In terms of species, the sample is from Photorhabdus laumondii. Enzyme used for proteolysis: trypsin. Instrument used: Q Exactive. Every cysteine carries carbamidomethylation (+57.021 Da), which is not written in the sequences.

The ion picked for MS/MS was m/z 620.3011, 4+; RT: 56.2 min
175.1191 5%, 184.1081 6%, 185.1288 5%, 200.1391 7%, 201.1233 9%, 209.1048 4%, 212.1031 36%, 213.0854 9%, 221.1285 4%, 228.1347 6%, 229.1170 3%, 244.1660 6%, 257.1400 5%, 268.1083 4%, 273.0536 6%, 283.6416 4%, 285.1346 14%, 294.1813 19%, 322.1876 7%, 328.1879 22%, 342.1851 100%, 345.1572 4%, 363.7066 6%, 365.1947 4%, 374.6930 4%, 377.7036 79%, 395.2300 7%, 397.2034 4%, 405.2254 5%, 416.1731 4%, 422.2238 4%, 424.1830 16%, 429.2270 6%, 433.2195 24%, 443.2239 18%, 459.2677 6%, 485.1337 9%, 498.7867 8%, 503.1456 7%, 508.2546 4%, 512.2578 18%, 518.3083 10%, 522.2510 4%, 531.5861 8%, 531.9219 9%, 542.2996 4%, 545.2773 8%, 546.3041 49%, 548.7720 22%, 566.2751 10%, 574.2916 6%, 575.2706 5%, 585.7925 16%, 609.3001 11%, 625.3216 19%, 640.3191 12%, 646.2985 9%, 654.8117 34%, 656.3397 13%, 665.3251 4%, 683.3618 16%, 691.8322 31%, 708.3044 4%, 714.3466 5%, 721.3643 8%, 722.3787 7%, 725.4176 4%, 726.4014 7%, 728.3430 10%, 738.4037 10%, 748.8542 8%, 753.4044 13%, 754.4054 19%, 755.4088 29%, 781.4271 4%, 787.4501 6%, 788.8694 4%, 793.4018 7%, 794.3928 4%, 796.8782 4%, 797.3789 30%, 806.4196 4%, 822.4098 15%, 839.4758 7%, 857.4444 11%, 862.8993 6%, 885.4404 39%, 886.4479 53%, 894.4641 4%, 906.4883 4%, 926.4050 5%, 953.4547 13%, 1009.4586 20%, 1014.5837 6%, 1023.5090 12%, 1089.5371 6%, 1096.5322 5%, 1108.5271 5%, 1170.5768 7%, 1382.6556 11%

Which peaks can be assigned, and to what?
294.1813 y2 | 395.2300 y3 | 542.2996 y4 | 656.3397 y5 | 755.4088 y6 | 886.4479 y7 | 1023.5090 y8 | 512.2578 y8²⁺ | 1170.5768 y9 | 585.7925 y9²⁺ | 1382.6556 y11 | 691.8322 y11²⁺ | 748.8542 y12²⁺ | 797.3789 y13²⁺ | 531.9219 y13³⁺ | 862.8993 y14²⁺ | 433.2195 b3 | 546.3041 b4 | 683.3618 b5 | 342.1851 b5²⁺ | 754.4054 b6 | 377.7036 b6²⁺ | 885.4404 b7 | 443.2239 b7²⁺ | 1096.5322 b9 | 548.7720 b9²⁺ | 654.8117 b11²⁺ | 728.3430 b12²⁺ | 796.8782 b13²⁺ | 531.5861 b13³⁺ | 575.2706 b14³⁺ | 646.2985 b16³⁺ | 788.8694 y13-NH3²⁺ | 405.2254 a3 | 518.3083 a4 | 726.4014 a6 | 857.4444 a7 | 184.1081 int PN-CO | 209.1048 int HA | 212.1031 int PN | 213.0854 int PD | 257.1400 int FH-CO | 285.1346 int FH | 322.1876 int IHA | 345.1572 int MVN | 416.1731 int FHM | 424.1830 int PNPD | 708.3044 int PNPDFH

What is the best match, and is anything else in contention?
1. RFEIHAMPNPDFHMVNFTFK: 99%